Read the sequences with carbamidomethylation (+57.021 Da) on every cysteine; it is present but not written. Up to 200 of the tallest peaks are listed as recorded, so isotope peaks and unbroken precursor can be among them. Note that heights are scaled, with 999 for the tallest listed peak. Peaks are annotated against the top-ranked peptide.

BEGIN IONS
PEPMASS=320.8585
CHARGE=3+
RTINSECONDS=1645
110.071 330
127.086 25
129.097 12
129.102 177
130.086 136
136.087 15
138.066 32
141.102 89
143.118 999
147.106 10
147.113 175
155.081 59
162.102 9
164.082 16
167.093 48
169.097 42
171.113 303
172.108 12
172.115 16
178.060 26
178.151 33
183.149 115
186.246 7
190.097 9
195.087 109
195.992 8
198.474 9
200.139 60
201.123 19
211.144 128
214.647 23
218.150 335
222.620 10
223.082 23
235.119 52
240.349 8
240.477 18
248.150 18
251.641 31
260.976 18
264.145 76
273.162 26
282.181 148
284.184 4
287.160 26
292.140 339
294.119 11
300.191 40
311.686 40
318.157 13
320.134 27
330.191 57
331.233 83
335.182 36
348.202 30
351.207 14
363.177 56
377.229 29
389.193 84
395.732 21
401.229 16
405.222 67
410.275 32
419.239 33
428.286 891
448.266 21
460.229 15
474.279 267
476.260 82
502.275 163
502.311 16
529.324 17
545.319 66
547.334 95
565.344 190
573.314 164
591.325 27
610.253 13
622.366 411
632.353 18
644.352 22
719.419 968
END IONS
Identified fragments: 110.071 is imm. H, 127.086 is internal PG-CO, 129.102 is y1-H2O, 130.086 is y1-NH3, 141.102 is internal AP-CO, 143.118 is a2, 147.113 is y1, 155.081 is internal PG, 167.093 is internal GH-CO, 169.097 is internal AP, 171.113 is b2, 172.115 is b2 isotope, 183.149 is internal PL-CO, 195.087 is internal GH, 200.139 is y2-H2O, 201.123 is y2-NH3, 211.144 is internal PL, 214.647 is y4++, 218.150 is y2, 235.119 is internal HP, 240.477 is y7+++, 282.181 is internal PLA, 292.140 is internal PGH, 311.686 is y6++, 331.233 is y3, 348.202 is internal HPL, 363.177 is internal APGH, 389.193 is internal PGHP, 395.732 is y8++, 405.222 is internal GHPL, 410.275 is y4-H2O, 419.239 is internal HPLA, 428.286 is y4, 502.275 is internal PGHPL, 565.344 is y5, 573.314 is internal PGHPLA, 622.366 is y6, 719.419 is y7
Candidates, best first:
* AVAPGHPLAK: almost certain
Precursor mass error: -1.6 ppm; Intensity explained: 84%; Backbone bonds with an ion: 8 of 9; Organism: Homo sapiens; Neutral mass: 959.554 Da; Order not shown by the fragments: A1-V2

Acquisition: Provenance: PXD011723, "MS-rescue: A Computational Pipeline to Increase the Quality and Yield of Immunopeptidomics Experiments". The sample derives from Homo sapiens. Detergent lysis, W6/32 anti-HLA class I immunoprecipitation, acid elution, reversed-phase prefractionation pooled into two fractions (odd/even), nano-UPLC-MS/MS on Orbitrap Fusion Lumos, unspecific cleavage, label-free. Digestion: none; peptides measured without protease treatment. Data acquired on Orbitrap Fusion Lumos.